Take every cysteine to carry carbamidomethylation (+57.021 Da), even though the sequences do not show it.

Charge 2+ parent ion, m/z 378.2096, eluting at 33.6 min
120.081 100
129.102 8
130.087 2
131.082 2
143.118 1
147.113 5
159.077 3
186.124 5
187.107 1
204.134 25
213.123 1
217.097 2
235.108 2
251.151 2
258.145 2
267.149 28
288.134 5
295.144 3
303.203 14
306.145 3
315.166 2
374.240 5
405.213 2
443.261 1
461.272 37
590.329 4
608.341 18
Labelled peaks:
147.113  y1 +K
204.134  y2 +G
303.203  y3 +V
374.240  y4 +A
461.272  y5 +S
608.341  y6 +F
295.144  b2 +FF
129.102  y1-H2O
130.087  y1-NH3
186.124  y2-H2O
187.107  y2-NH3
443.261  y5-H2O
590.329  y6-H2O
267.149  a2
131.082  SA-CO internal
159.077  SA internal
217.097  FS-H2O internal
235.108  FS internal
258.145  SAV internal
288.134  FSA-H2O internal
306.145  FSA internal
315.166  SAVG internal
405.213  FSAV internal
120.081  immonium F
Proposed sequence: FFSAVGK (0.99)
Calculated mass: 754.4014 Da
Backbone bonds with an ion: 6 of 6
Protein: Probable RNA-binding protein 23 (RBM23, Q86U06)
Location: 185-191

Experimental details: Origin (species): Homo sapiens. Note that fragmentation was by HCD.